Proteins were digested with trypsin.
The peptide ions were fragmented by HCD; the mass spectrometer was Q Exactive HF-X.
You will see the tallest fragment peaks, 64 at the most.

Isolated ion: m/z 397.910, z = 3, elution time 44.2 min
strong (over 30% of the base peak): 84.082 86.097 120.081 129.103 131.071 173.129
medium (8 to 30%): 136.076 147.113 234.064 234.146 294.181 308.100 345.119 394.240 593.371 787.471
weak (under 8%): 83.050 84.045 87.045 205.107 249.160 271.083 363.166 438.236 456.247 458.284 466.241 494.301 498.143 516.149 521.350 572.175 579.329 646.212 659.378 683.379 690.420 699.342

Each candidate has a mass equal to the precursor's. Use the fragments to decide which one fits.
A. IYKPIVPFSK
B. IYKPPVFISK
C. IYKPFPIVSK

B fits best. The counts of b and y ions that match are 6 for A, 8 for B and 6 for C.

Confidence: 0.99
Fragment annotation: 84.082 is imm K-NH3, 86.097 is imm L/I, 120.081 is imm F, 129.103 is y1-H2O, 136.076 is imm Y, 147.113 is y1, 234.146 is y2, 249.160 is a2, 294.181 is int PPV, 394.240 is y7^2, 458.284 is y8^2, 494.301 is y4, 593.371 is y5, 690.420 is y6, 787.471 is y7